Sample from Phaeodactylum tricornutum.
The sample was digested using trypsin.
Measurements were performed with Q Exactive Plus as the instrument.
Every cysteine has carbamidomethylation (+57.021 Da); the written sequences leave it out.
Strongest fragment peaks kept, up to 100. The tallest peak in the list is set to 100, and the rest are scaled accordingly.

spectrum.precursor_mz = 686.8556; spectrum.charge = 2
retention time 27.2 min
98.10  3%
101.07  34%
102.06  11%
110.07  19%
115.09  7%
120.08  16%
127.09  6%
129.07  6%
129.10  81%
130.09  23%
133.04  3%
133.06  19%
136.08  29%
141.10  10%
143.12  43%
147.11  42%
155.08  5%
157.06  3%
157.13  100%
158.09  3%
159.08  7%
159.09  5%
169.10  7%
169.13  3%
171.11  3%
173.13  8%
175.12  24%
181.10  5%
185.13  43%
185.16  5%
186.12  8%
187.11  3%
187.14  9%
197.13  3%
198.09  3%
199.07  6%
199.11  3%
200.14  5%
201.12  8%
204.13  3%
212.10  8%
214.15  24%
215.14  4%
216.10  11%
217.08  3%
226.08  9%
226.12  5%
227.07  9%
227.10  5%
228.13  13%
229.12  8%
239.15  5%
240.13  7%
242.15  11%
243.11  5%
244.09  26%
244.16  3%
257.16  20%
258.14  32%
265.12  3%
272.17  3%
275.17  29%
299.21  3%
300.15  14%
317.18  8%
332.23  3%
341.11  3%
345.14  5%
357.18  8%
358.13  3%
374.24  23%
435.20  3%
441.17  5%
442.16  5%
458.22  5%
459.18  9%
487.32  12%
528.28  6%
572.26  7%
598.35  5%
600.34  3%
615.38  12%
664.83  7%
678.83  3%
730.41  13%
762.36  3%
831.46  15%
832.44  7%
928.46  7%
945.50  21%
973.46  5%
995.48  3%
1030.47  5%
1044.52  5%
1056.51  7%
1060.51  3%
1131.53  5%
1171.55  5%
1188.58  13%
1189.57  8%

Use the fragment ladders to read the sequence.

The neutral mass calculated from the precursor m/z 686.8556 and charge 2+ is 1371.697 Da.

y ions in order from the C-terminus, measured from water plus a proton (19.018):
y1 147.11: +128.09 = K
y2 275.17: +128.06 = Q
y3 374.24: +99.07 = V
y4 487.32: +113.08 = L/I
y5 615.38: +128.06 = Q
y6 730.41: +115.03 = D
y7 831.46: +101.05 = T
y8 945.50: +114.04 = N
y10 1188.58: +243.08 = a gap that could be D + Q, or E + N
Subtracting the last y ion from MH+: 184.12 = a gap that could be A + L/I

Reading the b ions from the N-terminus, with a proton (1.007) as the start:
b2 185.13: +184.12 = a gap that could be A + L/I
b3 300.15: +115.02 = D

From b 300.15, y 945.50 and the neutral mass: 128.06 = Q

Combined: {184.12}DQNTDQLVQK. These steps give only the mass of each gap. Leu and Ile weigh the same, so both are written L.

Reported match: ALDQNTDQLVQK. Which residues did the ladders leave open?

- AL: calculated 184.121, observed 184.12
The whole peptide comes to 1371.699 Da, against 1371.697 measured.

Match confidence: near certain, 99%
Interpreted peaks:
101.07,imm. Q
129.10,y1-18
130.09,y1-17
147.11,y1
157.13,a2
185.13,b2
257.16,y2-18
258.14,y2-17
275.17,y2
300.15,b3
345.14,int(TDQ)
357.18,int(LDQ)
358.13,int(DQN)
374.24,y3
458.22,int(TDQL)
487.32,y4
528.28,y9-18^2+
598.35,y5-17
615.38,y5
730.41,y6
831.46,y7
945.50,y8
1171.55,y10-17
1188.58,y10